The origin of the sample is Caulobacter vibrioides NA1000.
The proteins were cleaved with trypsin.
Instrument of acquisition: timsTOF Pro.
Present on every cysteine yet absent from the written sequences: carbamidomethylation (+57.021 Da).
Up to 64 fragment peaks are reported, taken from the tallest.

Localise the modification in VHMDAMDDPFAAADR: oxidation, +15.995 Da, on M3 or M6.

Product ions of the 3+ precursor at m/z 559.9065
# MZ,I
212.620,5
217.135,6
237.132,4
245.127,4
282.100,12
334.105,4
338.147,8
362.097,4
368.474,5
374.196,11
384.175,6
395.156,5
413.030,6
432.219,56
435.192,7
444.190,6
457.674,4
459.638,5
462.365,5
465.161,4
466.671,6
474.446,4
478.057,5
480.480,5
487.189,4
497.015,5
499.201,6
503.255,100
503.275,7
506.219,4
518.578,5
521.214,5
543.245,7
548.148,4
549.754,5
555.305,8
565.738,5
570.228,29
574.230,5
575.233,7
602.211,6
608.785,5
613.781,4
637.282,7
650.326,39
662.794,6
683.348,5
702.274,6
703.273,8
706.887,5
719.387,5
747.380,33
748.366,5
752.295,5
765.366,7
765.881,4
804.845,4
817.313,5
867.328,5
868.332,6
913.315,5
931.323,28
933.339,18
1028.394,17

Compatible with b3+ at 384.175, b4+ at 499.201 and b5+ at 570.228: M3. Not compatible: M6. The position is M3, as in VHM[+15.9949]DAMDDPFAAADR.

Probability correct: 98%
Peak identities: 503.26 (y5+), 432.22 (y4+), 650.33 (y6+), 747.38 (y7+), 570.23 (b5+), 931.32 (b8+), 1028.39 (b9+), 374.20 (y7++), 499.20 (b4+), 217.14 (int(PF-CO)), 384.18 (b3+), 913.32 (b8-H2O+), 752.30 (b14++), 867.33 (b8-CH4SO+), 237.13 (b2+), 334.11 (int(M[+15.9949]DA)), 245.13 (int(PF))